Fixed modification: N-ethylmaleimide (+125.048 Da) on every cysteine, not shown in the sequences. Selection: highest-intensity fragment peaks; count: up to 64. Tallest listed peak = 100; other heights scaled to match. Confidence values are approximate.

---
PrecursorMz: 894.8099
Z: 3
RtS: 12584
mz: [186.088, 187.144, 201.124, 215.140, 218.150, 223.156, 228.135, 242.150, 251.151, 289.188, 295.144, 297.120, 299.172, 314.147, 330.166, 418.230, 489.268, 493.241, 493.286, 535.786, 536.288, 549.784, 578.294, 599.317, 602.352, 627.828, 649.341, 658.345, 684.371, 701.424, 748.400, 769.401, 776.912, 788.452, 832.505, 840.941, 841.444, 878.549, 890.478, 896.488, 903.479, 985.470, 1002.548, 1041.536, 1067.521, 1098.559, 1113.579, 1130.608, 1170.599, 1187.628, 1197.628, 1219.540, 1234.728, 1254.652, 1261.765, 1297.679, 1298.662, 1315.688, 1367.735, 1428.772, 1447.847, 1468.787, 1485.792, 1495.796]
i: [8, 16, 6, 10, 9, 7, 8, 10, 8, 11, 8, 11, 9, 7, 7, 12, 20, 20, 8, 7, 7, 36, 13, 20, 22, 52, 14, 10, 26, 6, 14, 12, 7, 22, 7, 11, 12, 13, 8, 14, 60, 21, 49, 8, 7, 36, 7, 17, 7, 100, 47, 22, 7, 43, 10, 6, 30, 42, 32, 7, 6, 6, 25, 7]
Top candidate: KHQVFESELVGIQGQVDSVLAEAAK - very high
Modified residues: none; Theoretical neutral mass: 2681.4024 Da; Matched intensity: 83%; Protein's organism: Drosophila melanogaster; Observed mass: 2681.408 Da
Assigned peaks: 218.150 y2; 289.188 y3; 418.230 y4; 489.268 y5; 602.352 y6; 701.424 y7; 788.452 y8; 903.479 y9; 1002.548 y10; 1130.608 y11; 1187.628 y12; 1315.688 y13; 658.345 y13++; 1428.772 y14; 1485.792 y15; 493.286 b4; 769.401 b6; 985.470 b8; 493.241 b8++; 1098.559 b9; 549.784 b9++; 1197.628 b10; 599.317 b10++; 1254.652 b11; 627.828 b11++; 1367.735 b12; 684.371 b12++; 1495.796 b13; 748.400 b13++; 776.912 b14++; 840.941 b15++; 890.478 b16++; 201.124 y2-NH3; 1113.579 y11-NH3; 1170.599 y12-NH3; 1297.679 y13-H2O; 1298.662 y13-NH3; 649.341 y13-H2O++; 186.088 internal QG; 228.135 internal QV; 242.150 internal IQ; 299.172 internal GIQ; 314.147 internal QGQ; 330.166 internal SEL; 841.444 b15++ M+1

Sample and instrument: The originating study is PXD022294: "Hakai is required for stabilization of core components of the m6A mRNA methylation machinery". In terms of species, the sample is from Drosophila melanogaster. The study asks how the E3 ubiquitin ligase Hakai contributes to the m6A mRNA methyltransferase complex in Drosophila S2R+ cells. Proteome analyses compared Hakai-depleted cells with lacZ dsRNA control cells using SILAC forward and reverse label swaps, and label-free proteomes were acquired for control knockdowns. Conditions of this sample: strain: S2R+; material: cells; genotype: control knockdown (lacZ dsRNA). Digestion of the proteins employed trypsin. Setup: Q Exactive Plus, HCD.